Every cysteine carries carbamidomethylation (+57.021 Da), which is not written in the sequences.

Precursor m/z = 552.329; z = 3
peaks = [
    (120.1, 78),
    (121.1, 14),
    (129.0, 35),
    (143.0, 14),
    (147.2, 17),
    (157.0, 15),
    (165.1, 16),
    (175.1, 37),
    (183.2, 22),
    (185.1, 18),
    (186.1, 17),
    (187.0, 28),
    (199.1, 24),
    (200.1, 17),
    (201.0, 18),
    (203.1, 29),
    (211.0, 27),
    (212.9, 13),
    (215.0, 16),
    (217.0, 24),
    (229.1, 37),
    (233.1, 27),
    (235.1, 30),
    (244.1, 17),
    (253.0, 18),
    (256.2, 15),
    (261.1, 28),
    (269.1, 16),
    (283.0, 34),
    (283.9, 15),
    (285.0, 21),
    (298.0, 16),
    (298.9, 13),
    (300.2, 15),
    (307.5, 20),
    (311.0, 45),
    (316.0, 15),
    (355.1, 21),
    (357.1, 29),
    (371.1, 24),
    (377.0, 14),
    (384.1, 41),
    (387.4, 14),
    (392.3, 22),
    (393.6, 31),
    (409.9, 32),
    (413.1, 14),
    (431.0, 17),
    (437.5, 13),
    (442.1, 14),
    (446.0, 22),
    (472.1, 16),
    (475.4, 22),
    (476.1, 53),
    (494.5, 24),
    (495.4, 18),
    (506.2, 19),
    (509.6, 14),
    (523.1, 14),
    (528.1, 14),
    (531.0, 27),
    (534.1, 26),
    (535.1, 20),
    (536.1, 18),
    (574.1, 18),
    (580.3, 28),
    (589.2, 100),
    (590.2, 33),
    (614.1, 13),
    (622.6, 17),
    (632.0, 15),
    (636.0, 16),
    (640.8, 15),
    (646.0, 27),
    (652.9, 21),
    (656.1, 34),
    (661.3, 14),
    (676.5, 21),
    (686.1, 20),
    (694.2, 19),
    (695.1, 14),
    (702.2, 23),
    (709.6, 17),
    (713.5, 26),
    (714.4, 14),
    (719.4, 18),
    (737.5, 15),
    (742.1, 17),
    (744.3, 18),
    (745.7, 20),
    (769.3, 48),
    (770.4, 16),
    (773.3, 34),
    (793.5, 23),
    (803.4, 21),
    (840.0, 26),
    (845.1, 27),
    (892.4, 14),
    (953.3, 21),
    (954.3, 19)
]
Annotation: 175.1 [y1], 201.0 [a2], 211.0 [b2-H2O], 229.1 [b2], 357.1 [b3], 387.4 [y7^2+], 476.1 [y4], 589.2 [y5], 590.2 [y5 iso1], 640.8 [b12^2+ or y12-H2O^2+], 656.1 [b6], 702.2 [y6], 769.3 [b7], 773.3 [y7], 953.3 [b9]
Proposed peptide: DLKLDALLALITEAR (confidence 99%)
Mods: none | Formula: C74H131N19O23 | Calculated mass: 1653.9665 Da | Matched intensity: 23% | Source protein: Protein associated with topo II related - 1, isoform A (Patr-1, Q9VEN9) | Location: 950-964 | Species: Drosophila melanogaster | Precursor neutral mass: 1653.965 Da

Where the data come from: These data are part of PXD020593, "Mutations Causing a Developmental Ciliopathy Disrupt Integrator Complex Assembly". Organisms in this study: Drosophila melanogaster and Homo sapiens. Digestion protease: trypsin. Instrument of acquisition: Orbitrap Fusion. The fragment scans are low resolution (about ±0.5 m/z).